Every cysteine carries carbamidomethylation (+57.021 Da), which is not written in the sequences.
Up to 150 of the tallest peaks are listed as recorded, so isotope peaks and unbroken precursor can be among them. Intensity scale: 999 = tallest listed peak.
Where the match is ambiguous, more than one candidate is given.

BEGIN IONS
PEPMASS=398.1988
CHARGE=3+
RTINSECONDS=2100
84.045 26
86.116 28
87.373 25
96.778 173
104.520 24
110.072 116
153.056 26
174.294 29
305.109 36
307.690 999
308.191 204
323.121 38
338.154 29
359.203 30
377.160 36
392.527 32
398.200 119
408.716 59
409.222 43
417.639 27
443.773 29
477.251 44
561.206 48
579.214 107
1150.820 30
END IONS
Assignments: y_3 359.203, y_5^2+ 307.690, y_7^2+ 408.716, y_8^2+ 477.251, b_3 377.160, b_5 579.214, b_5-H2O 561.206, a_1 84.045, prec-NH3^3+ 392.527, prec^3+ 398.200, imm H 110.072, y_5^2+ iso1 308.191
Plausible peptides:
#1 [Gln->pyro-Glu]-QQHSDVRPSR | fairly confident
Modifications: cyclisation to pyroglutamate on the N-terminus | Chemical formula: C48H77N19O17 | Calculated mass: 1191.5745 Da | Mass error: +0.1 ppm | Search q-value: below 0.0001 | From protein: Uncharacterized protein YjbR (yjbR, P0AF51) | Species: Escherichia coli

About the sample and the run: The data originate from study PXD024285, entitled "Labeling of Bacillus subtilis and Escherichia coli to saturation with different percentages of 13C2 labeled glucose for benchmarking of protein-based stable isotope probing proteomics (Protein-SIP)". Organisms in this study: Escherichia coli and Bacillus subtilis subsp. subtilis 6051-HGW. Benchmark for protein-based stable isotope probing: Escherichia coli and Bacillus subtilis pure cultures were grown to saturation labeling with glucose in which 0 to 10% was replaced by single-carbon labeled 13C2 glucose (eight levels, triplicate cultures). Proteomes were measured to test algorithms estimating 13C content of peptides. Sample details: strain: K12; material: cells; medium: M9 minimal medium with glucose; treatment: glucose-2-13C labeling; dose: 0% 13C2 glucose (natural abundance). Enzymatic digestion was performed using trypsin. The fragmentation method was HCD, and the measurements were made on Q Exactive Plus.